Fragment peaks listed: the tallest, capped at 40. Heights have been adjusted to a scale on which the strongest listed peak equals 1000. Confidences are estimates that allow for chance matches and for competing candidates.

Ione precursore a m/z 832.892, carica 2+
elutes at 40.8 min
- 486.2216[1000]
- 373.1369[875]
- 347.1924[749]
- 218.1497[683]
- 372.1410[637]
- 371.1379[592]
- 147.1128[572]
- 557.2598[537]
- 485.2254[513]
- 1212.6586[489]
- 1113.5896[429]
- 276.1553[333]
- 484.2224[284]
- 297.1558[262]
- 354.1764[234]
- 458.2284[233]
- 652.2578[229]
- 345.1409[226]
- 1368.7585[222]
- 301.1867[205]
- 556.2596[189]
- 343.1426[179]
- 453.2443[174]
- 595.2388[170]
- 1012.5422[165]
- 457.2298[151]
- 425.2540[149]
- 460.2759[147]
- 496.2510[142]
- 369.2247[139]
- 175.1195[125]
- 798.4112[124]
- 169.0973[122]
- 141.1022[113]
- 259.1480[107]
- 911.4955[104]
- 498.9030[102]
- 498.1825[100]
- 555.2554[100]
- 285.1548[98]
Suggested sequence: GAGTGGLGLTVEGPC[Trioxidation]EAK (prob. 35%)
Precursor neutral mass: 1663.769 Da
Peak identities: 147.1128 (y1) | 218.1497 (y2) | 347.1924 (y3) | 498.1825 (y4) | 595.2388 (y5) | 652.2578 (y6) | 496.2510 (b7-H2O) | 285.1548 (internal GGLG)

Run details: Species sampled: Canis lupus familiaris. Conditions of this sample: strain: adipose-derived mesenchymal stem cells; material: secretome (conditioned culture medium); health: healthy donor; medium: serum-free DMEM low glucose, 48 h; extract: TCA/deoxycholate protein precipitation, trypsin digest. Proteins were proteolysed with trypsin. The mass spectrometer was Q Exactive Plus.